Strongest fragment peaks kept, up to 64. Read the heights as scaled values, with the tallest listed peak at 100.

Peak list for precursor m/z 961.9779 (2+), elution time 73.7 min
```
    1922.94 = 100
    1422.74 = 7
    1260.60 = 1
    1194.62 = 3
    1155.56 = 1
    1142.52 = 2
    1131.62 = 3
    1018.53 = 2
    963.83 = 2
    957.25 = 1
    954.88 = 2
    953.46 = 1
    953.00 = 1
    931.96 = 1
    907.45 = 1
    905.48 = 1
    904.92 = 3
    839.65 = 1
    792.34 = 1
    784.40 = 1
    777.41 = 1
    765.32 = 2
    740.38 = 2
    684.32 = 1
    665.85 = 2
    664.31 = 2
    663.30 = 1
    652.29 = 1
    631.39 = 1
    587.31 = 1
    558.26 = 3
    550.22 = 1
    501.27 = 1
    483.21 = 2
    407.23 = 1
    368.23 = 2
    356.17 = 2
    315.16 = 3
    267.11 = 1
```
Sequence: (+42.01)-GTTAQGPIHLLELC(+57.02)DQK
ID confidence: highly likely
Runners-up: -
Modifications: acetylation on the N-terminus and carbamidomethylation on C14
Calculated mass: 1921.9568 Da
Precursor error: -8.1 ppm
Explained intensity: 14%
Bonds covered: 6 of 16
Explained peaks: 550.22 y4, 792.34 y6, 1155.56 y9, 1422.74 y12, 558.26 b6, 1018.53 b10, 1131.62 b11, 483.21 b5-H2O, 953.00 precursor-H2O 2+, 953.46 precursor-NH3 2+

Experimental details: The sample derives from Bos taurus. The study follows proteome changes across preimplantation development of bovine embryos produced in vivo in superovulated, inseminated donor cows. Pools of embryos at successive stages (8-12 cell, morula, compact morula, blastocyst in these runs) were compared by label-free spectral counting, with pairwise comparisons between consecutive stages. The sample: strain: Holstein (donor dams); material: pooled embryos; setting: developed in vivo; time: blastocyst. Digestion of the proteins employed trypsin. Source instrument: timsTOF Pro.